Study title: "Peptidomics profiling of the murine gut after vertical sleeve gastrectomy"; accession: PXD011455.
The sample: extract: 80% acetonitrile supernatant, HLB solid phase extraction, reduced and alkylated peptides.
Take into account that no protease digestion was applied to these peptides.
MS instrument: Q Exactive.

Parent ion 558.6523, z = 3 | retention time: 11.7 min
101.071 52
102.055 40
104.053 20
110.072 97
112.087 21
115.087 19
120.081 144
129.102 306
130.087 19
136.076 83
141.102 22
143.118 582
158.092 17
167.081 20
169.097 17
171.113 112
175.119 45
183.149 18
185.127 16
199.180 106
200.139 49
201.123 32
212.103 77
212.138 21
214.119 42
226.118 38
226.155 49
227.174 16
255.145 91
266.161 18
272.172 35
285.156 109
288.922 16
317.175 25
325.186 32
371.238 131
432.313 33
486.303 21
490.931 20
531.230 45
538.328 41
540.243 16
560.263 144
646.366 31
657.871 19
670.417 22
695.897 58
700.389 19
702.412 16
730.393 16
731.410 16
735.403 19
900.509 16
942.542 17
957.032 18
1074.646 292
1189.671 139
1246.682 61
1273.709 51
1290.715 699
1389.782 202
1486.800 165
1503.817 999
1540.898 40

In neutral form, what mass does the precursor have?
The value is 1672.935 Da, the product of (m/z − 1.00728) and 3.

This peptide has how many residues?
A total of 15 residues.

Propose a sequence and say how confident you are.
{"GINVTDFTRAILTPR": "99%"}

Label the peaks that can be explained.
175.12,y1
272.17,y2
486.30,y4
1074.65,y9
1189.67,y10
1290.72,y11
1389.78,y12
1503.82,y13
171.11,b2
285.16,b3
158.09,y1-NH3
255.15,y2-NH3
1486.80,y13-NH3
143.12,a2
185.13,int AI
199.18,int IL-CO
201.12,int VT
214.12,int NV
227.17,int IL
112.09,immonium R-NH3
120.08,immonium F

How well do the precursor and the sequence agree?
Theory gives m/z 558.6493; the error is then +5.4 ppm.

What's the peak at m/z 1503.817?
m/z 1503.817, ion y13, the last 13 residues (NVTDFTRAILTPR), charge 1+.

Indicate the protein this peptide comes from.
Myosin-11 (Myh11, O08638), residues 386 to 400.